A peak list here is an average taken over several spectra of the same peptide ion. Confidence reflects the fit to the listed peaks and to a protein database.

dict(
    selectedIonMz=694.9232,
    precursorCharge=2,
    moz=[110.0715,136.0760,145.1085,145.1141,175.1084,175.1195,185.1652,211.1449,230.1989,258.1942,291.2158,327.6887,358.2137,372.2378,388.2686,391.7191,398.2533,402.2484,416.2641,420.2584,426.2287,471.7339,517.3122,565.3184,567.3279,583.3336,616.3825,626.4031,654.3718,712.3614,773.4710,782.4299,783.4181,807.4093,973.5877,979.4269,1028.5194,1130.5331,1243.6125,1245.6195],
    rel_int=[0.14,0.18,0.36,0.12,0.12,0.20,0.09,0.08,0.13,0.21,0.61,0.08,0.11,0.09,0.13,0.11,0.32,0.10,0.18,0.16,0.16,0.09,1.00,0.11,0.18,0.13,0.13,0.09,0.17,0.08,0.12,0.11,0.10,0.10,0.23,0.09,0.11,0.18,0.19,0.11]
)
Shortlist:
* (itraq4)-IGTPLFVPEK(itraq4) (99%)
Modified residues: an iTRAQ 4-plex tag on the N-terminus and an iTRAQ 4-plex tag on K10; Formula: C61[13C]6H109N13[15N]2O16; Stretches of unproven order: G2-T3, P4-L5
Annotation: y3 = 517.3122 | y1 = 291.2158 | cleaved tag = 145.1085 | b3-H2O = 398.2533 | y7 = 973.5877 | b1 = 258.1942 | b3 = 416.2641 | y2 = 420.2584 | a1 = 230.1989 | y4 = 616.3825 | a3 = 388.2686 | b6 = 773.4710 | int PLF = 358.2137 | y2-H2O = 402.2484 | b5 = 626.4031 | int PL = 211.1449

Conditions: The sample was obtained from Plasmodium falciparum. Ions fragmented via HCD.